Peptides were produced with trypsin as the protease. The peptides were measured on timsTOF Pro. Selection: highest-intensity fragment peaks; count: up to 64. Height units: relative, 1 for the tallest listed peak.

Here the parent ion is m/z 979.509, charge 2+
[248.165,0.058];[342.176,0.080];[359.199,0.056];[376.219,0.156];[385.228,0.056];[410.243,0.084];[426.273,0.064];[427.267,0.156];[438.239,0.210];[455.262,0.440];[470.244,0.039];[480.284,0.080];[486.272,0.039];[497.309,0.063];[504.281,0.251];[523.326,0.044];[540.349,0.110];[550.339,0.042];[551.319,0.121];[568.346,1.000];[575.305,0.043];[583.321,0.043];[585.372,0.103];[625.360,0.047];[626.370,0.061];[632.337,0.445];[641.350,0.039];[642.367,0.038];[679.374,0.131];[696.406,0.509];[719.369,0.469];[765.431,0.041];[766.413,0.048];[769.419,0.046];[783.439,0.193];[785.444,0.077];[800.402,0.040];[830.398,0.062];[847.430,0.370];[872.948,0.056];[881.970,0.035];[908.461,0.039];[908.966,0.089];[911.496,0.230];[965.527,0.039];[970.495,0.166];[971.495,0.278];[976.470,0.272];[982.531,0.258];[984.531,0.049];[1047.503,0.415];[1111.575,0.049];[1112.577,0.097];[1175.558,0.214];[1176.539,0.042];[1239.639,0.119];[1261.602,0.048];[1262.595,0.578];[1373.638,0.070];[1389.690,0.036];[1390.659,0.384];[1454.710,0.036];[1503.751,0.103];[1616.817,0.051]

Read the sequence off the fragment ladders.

The precursor's neutral mass is 1957.003 Da, given m/z 979.509 and charge 2+.

Here is the y series, read from the C-terminus and starting from water plus a proton (19.018):
y2 248.165: +229.147 = possibly K + T
y3 376.219: +128.054 = Q
y4 504.281: +128.062 = Q
y5 575.305: +71.024 = A
y6 632.337: +57.032 = G
y7 719.369: +87.032 = S
y8 847.430: +128.061 = Q
y9 976.470: +129.040 = maybe E
y10 1047.503: +71.033 = A
y11 1175.558: +128.055 = Q
y12 1262.595: +87.037 = S
y13 1390.659: +128.064 = Q
y14 1503.751: +113.092 = L/I
y15 1616.817: +113.066 = L/I
Last y ion to MH+: 341.19 = a gap, left open

b-ion series, N-terminus onward, starting at 1.007 (a proton):
b? 342.176: +341.169 = a gap, left open
b? 455.262: +113.086 = L/I
b? 568.346: +113.084 = L/I
b? 696.406: +128.060 = Q
b? 783.439: +87.033 = S
b? 911.496: +128.057 = Q
b? 982.531: +71.035 = A
b? 1111.575: +129.044 = maybe E
b? 1239.639: +128.064 = Q
b? 1454.710: +215.071 = possibly N + T, or Q + S

Sequence with mass gaps: [341.169 Da]LLQSQA[129.044 Da]QSGAQQ[229.147 Da]. Mass does not tell L from I, so L stands for either.

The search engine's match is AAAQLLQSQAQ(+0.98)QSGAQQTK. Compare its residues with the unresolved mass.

AAAQ weighs 341.170, for the gap of 341.169.
Q(+0.98) weighs 129.043, for the gap of 129.044.
TK weighs 229.143, for the gap of 229.147.
Its calculated mass is 1956.986 Da, and the precursor gives 1957.003.

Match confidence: confident, 99%
Ions assigned:
248.17: y2
376.22: y3
504.28: y4
575.31: y5
632.34: y6
719.37: y7
847.43: y8
976.47: y9
1047.50: y10
1175.56: y11
1262.60: y12
1390.66: y13
1503.75: y14
1616.82: y15
872.95: y16++
908.46: y17++
342.18: b4
455.26: b5
568.35: b6
696.41: b7
783.44: b8
911.50: b9
982.53: b10
1111.58: b11
1239.64: b12
1454.71: b15
359.20: y3-NH3
486.27: y4-H2O
830.40: y8-NH3
1373.64: y13-NH3
800.40: y15-NH3++
438.24: b5-NH3
550.34: b6-H2O
551.32: b6-NH3
679.37: b7-NH3
765.43: b8-H2O
766.41: b8-NH3
427.27: a5
540.35: a6
970.50: parent-H2O++
426.27: int AQLL